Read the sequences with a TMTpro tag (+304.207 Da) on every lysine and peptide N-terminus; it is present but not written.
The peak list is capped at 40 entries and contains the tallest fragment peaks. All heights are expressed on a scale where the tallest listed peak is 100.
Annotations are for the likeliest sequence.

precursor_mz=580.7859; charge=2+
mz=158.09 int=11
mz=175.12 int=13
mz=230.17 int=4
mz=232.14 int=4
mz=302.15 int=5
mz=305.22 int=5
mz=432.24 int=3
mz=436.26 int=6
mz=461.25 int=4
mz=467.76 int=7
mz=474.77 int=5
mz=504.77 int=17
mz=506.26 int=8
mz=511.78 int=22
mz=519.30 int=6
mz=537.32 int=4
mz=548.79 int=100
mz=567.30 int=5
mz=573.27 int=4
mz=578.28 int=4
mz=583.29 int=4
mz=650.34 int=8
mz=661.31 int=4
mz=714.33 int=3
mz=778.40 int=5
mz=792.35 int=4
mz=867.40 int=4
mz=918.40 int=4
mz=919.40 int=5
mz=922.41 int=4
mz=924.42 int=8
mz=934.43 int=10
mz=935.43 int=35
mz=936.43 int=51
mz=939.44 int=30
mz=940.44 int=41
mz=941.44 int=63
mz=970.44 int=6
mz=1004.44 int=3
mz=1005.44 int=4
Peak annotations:
175.12  y1
232.14  y2
578.28  y5
436.26  b1
583.29  b2
714.33  b3
158.09  y1-NH3
302.15  y3-NH3
661.31  y6-CH4SO
519.30  b2-CH4SO
650.34  b3-CH4SO
778.40  b4-CH4SO
548.79  p-CH4SO(2+)
305.22  cleaved tag
Top candidate: MM[Oxidation]MQSGR
Estimated probability: 85%
Modified residues: oxidation on M2; Chemical formula: C39[13C]7H82N12[15N]2O14S3; Order not fixed by the main ion series: Q4-S5

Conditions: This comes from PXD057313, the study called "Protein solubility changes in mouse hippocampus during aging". Organism of origin: Mus musculus. The study examines how protein solubility changes in the mouse hippocampus during aging, profiling soluble and insoluble protein fractions. Samples from different ages and fractions were labelled with 18-plex TMT, pooled, and fractionated by basic pH reverse phase chromatography, so each run holds all conditions. Experimental condition: run type: fraction series; material: hippocampus; fraction: 1. The peptides come from proteins digested with trypsin. Precursors were fragmented using HCD; instrument: Orbitrap Exploris 480.